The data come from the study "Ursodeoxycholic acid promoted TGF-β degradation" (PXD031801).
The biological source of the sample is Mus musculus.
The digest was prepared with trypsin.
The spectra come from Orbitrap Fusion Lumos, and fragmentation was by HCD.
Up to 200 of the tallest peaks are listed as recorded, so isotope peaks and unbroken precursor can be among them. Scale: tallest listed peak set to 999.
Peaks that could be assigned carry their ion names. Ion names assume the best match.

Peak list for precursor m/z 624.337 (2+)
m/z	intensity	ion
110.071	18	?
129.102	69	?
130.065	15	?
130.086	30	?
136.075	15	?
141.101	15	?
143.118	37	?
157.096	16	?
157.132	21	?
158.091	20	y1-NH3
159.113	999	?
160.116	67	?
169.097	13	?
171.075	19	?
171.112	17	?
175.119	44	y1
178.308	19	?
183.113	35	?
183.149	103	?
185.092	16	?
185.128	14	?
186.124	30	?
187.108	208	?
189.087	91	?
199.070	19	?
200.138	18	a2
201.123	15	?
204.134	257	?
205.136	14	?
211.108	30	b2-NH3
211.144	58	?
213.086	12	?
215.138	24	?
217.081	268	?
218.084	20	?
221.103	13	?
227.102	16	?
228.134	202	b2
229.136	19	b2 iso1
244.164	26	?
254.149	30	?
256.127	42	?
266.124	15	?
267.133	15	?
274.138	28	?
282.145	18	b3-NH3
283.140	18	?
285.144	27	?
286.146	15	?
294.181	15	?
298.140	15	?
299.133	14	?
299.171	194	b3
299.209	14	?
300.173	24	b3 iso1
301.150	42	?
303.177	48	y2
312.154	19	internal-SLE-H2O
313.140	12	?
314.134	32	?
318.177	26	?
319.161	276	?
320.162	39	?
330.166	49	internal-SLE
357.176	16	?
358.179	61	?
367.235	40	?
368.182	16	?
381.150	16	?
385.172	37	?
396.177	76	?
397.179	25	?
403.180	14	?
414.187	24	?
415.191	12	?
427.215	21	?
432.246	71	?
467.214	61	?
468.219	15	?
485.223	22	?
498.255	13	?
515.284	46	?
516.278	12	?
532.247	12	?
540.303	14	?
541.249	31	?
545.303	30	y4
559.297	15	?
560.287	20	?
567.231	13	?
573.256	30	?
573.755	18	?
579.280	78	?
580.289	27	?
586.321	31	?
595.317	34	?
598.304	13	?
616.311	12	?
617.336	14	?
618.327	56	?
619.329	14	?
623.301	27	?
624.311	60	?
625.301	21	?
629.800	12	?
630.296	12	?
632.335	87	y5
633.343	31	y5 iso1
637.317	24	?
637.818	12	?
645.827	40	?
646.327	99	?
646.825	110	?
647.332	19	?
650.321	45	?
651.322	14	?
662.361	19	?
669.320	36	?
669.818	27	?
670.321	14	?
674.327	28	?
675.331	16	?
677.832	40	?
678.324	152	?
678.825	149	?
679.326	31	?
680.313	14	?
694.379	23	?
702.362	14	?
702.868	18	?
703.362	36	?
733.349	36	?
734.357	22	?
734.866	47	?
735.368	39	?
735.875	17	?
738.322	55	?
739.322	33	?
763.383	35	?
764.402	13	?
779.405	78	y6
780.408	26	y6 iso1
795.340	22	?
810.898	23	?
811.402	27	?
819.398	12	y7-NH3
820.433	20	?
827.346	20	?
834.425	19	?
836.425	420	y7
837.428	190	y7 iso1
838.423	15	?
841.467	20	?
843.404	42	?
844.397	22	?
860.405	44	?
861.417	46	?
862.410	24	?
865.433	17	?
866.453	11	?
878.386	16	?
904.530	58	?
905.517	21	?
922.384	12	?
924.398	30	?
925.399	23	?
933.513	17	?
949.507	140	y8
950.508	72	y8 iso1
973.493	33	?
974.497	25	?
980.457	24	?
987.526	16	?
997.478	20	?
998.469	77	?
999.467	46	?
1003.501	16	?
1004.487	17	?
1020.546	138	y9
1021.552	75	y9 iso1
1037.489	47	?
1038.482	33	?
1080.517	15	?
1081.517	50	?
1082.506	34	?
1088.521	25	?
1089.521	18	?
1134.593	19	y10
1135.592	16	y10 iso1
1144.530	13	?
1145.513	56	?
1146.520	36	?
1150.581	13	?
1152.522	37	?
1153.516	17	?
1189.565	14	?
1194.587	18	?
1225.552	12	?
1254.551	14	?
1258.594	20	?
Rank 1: LNALGFSLEQR
Chance of being right: 90%
Modifications: none
Monoisotopic mass: 1246.6670 Da
Intensity explained: 22%
Bonds covered: 9 of 10
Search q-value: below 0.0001
Protein's organism: Mus musculus
Order taken from the database: L8-E9